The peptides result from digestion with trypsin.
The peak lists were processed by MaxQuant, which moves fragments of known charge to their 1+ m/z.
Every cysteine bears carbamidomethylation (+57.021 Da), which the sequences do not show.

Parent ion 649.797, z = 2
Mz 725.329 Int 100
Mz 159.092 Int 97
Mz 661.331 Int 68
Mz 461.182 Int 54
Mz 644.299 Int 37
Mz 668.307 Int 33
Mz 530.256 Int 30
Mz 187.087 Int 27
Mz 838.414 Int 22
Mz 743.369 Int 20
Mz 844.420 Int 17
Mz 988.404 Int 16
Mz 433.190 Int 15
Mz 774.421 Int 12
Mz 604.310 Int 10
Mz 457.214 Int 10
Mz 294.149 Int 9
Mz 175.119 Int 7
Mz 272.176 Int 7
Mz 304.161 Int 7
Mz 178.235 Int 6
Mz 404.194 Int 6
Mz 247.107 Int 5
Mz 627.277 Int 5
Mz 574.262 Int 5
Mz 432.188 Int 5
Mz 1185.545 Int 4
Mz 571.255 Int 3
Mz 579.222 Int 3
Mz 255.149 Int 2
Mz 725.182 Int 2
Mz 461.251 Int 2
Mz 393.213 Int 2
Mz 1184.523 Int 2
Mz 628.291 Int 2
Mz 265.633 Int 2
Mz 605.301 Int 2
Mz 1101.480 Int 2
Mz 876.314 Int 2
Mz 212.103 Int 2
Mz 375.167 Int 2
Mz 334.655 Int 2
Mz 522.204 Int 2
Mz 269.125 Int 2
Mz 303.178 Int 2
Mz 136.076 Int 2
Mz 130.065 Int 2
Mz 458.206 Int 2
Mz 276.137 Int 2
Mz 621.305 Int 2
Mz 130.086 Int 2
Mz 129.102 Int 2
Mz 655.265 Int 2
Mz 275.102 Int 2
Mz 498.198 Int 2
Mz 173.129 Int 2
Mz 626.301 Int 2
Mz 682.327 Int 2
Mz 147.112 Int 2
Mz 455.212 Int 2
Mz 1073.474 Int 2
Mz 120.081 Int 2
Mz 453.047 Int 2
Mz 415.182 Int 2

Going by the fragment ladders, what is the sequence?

The precursor, m/z 649.797 with charge state 2+, has neutral mass 1297.579 Da.

We read the y series from the C-terminus, starting from water plus a proton (19.018):
y1 147.112: +128.094 = K
y2 294.149: +147.037 = M(+15.99)
y3 457.214: +163.065 = Y
y4 571.255: +114.041 = N
y5 668.307: +97.052 = P
y6 725.329: +57.022 = G
y7 838.414: +113.085 = L/I
From: last y ion; to: whole peptide (MH+); difference: 460.17 = a gap (residues unknown)

b series, read from the N-terminus, starting from a proton (1.007):
b? 275.102: +274.095 = a gap (residues unknown)
b? 461.182: +186.080 = W
b? 574.262: +113.080 = L/I

Combined: (274.095 Da)WLGPNYM(ox)K. These steps give only the mass of each gap. I and L are not distinguished.

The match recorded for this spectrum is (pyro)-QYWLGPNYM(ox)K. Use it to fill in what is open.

Gap 274.095 -> (pyro)-QY (274.095)
The whole peptide comes to 1297.580 Da, against 1297.579 measured.

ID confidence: 99%
Fragment matches: 147.112 -> y1; 294.149 -> y2; 457.214 -> y3; 571.255 -> y4; 668.307 -> y5; 334.655 -> y5^2; 725.329 -> y6; 838.414 -> y7; 275.102 -> b2; 461.182 -> b3; 574.262 -> b4; 129.102 -> y1-H2O; 130.086 -> y1-NH3; 276.137 -> y2-H2O; 393.213 -> y3-CH4SO; 604.310 -> y5-CH4SO; 661.331 -> y6-CH4SO; 988.404 -> b8-NH3; 247.107 -> a2; 433.190 -> a3; 212.103 -> internal PN; 269.125 -> internal GPN; 375.167 -> internal PNY; 432.188 -> internal GPNY; 522.204 -> internal PNYM(ox); 136.076 -> imm(Y); 159.092 -> imm(W)